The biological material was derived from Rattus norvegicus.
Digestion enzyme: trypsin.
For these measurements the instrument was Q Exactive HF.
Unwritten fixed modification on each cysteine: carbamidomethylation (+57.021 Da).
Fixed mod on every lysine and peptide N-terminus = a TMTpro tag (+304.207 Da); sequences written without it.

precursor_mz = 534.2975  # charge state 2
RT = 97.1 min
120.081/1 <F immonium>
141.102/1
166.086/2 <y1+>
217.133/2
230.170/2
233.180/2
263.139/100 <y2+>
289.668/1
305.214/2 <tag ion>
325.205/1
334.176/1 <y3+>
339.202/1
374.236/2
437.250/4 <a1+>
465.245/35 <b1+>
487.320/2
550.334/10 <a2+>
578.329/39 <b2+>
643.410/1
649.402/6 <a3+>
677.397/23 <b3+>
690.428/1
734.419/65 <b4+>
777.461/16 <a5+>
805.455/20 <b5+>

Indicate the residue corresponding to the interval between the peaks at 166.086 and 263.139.
A gap of 97.053 fits proline (P), residue mass 97.053.

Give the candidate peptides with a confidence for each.
CLVGAPF [0.99]